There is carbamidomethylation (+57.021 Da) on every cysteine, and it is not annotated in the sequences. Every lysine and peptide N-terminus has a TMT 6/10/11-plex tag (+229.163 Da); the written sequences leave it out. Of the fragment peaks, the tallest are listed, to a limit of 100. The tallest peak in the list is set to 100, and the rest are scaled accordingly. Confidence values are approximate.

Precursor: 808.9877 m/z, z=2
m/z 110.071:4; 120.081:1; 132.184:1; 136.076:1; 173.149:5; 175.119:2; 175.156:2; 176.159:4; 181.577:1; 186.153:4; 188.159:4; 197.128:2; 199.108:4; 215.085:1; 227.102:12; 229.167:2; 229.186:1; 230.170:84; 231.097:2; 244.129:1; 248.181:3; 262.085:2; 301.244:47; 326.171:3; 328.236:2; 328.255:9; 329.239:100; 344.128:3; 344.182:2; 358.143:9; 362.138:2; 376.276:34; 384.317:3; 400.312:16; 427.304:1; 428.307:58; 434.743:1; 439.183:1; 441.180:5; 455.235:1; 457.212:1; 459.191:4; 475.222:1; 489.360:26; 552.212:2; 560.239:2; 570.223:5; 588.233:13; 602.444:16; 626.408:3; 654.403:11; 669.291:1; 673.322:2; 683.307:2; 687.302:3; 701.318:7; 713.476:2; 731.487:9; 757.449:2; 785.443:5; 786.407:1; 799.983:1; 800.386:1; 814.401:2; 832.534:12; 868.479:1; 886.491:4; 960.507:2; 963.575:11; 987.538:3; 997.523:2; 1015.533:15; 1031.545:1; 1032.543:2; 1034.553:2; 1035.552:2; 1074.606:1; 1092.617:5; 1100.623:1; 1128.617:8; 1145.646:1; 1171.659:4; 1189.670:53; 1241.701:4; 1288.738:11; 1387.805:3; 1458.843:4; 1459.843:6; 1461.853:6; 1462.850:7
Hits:
1. VVPEMTEILK, 99%
Modified residues: only the fixed ones
Intensity explained: 84%
Bond coverage: 9 of 9
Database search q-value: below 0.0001
Protein match: Electron transfer flavoprotein subunit alpha, mitochondrial (Etfa, Q99LC5)
Residues: 322-331
Organism: Mus musculus
Observed mass: 1615.961 Da
Stretches of unproven order: none
What each peak is: 376.276 = y1+, 489.360 = y2+, 602.444 = y3+, 731.487 = y4+, 832.534 = y5+, 963.575 = y6+, 1092.617 = y7+, 1189.670 = y8+, 1288.738 = y9+, 329.239 = b1+, 428.307 = b2+, 654.403 = b4+, 785.443 = b5+, 886.491 = b6+, 1015.533 = b7+, 1128.617 = b8+, 1241.701 = b9+, 713.476 = y4-H2O+, 1074.606 = y7-H2O+, 1171.659 = y8-H2O+, 868.479 = b6-H2O+, 997.523 = b7-H2O+, 301.244 = a1+, 400.312 = a2+, 626.408 = a4+, 757.449 = a5+, 987.538 = a7+, 1100.623 = a8+, 799.983 = p-H2O++, 197.128 = internal VP, 199.108 = internal PE-CO, 227.102 = internal PE, 231.097 = internal TE, 326.171 = internal VPE, 344.128 = internal EMT-H2O, 344.182 = internal TEI, 358.143 = internal PEM, 362.138 = internal EMT, 457.212 = internal VPEM, 459.191 = internal PEMT, 475.222 = internal MTEI, 588.233 = internal PEMTE, 701.318 = internal PEMTEI, 230.170 = cleaved tag

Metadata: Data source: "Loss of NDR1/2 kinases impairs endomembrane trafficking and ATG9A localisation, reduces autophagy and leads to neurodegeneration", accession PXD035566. The origin of the sample is Mus musculus. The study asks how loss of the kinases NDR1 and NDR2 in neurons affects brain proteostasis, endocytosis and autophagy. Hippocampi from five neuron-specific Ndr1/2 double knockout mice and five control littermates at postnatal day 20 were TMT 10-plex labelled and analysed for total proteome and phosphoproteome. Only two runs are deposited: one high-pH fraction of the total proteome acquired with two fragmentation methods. Experimental condition: strain: C57BL/6J background; material: hippocampus; time: postnatal day 20; extract: total proteome (phospho-enrichment flow-through), high-pH reversed-phase fraction; tmt mix: 5 control and 5 Ndr1/2 double knockout hippocampi; fraction: high-pH fraction 4. Enzyme used for proteolysis: trypsin. The spectra come from Orbitrap Eclipse, and fragmentation was by HCD.